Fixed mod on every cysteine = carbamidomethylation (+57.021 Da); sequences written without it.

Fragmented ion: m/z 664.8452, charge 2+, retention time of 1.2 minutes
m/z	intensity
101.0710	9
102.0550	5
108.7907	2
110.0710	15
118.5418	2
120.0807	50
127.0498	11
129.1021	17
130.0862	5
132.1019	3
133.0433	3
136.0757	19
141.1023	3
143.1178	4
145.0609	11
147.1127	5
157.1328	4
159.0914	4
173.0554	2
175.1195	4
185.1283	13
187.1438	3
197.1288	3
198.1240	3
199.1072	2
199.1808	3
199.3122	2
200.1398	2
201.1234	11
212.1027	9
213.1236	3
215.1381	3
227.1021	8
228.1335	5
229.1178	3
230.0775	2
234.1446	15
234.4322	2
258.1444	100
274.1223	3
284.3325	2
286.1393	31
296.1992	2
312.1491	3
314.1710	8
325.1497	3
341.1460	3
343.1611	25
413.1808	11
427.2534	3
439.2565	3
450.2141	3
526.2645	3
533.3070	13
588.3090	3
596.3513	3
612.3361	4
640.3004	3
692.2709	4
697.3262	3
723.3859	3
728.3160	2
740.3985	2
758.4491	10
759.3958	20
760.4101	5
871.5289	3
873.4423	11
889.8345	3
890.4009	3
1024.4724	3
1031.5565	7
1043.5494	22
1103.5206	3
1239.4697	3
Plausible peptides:
  DLNINPEWISK (prob. 0.99)
Elemental formula: C60H93N15O19
Mass error: -1.0 ppm
Intensity explained: 23%
Bond coverage: 7 of 10
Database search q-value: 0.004
Source protein: Cytotoxin-associated protein A (cagA, A0A377RLH8)
Organism: Helicobacter pylori
Identified fragments: 343.1611 b3 | 759.3958 y6 | 129.1021 y1-H2O | 234.1446 y2 | 533.3070 y4 | 873.4423 y7 | 201.1234 a2 | 130.0862 y1-NH3 | 102.0550 Imm-E | 147.1127 y1 | 159.0914 Imm-W | 325.1497 b3-H2O | 229.1178 b2

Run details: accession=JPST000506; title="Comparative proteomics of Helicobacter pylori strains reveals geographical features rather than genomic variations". Recorded for this sample: organism: Helicobacter pylori. Enzymatic digestion was performed using trypsin.